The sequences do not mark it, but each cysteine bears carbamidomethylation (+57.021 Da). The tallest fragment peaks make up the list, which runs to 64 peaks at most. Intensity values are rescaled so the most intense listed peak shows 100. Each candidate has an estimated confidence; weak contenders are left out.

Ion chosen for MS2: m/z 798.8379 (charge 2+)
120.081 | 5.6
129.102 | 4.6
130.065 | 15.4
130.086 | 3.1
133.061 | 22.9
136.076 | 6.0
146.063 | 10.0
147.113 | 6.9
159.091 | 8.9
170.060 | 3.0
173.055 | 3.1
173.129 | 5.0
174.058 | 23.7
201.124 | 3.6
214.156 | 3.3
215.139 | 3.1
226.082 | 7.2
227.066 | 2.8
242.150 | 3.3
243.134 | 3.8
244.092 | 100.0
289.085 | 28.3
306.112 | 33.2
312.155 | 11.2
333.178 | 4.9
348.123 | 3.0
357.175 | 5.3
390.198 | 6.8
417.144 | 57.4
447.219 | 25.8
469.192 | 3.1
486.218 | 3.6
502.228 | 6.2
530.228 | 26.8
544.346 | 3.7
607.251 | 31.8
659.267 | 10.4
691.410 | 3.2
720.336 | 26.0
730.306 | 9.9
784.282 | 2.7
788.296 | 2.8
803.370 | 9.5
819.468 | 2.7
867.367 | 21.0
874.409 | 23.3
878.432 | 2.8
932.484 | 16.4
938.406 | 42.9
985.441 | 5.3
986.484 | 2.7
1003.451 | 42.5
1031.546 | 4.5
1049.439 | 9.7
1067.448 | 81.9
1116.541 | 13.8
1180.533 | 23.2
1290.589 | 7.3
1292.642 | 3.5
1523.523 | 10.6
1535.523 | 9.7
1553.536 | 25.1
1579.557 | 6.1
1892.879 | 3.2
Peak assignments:
129.102 y1-H2O
130.086 y1-NH3
146.063 a1
147.113 y1
174.058 b1
214.156 QI-CO internal
215.139 IE-CO internal
242.150 QI internal
243.134 IE internal
244.092 DQ internal
289.085 b2
333.178 y3
348.123 EAM(ox) internal
357.175 DQI internal
390.198 y4
417.144 b3
447.219 y5
486.218 DQIE internal
530.228 b4
607.251 y6
659.267 b5
720.336 y7
730.306 b6
803.370 y8-CH4SO
867.367 y8
874.409 y9-CH4SO
938.406 y9
1003.451 y10-CH4SO
1049.439 y10-H2O
1067.448 y10
1116.541 y11-CH4SO
1180.533 y11
1290.589 y12-H2O
Peptide call: (ac)-MDQIEAM(ox)LCGGGEK - 0.99
Modified residues: acetylation on the N-terminus and oxidation on M7
Chemical formula: C63H105N17O25S3
Theoretical neutral mass: 1595.6630 Da
Mass error: -1.1 ppm
Explained intensity: 74%
Bond coverage: 12 of 13
Neutral mass: 1595.661 Da

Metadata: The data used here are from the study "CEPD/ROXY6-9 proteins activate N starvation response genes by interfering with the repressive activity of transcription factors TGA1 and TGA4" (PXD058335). The sample under study is from Arabidopsis thaliana. Recorded for this sample: strain: Col-0; material: root; treatment: biotin 150 µM, 1 h; extract: streptavidin pull-down of biotinylated proteins. The protease here was trypsin. The instrument used was Q Exactive HF. The software merged each recognised isotope cluster into one peak at charge 1.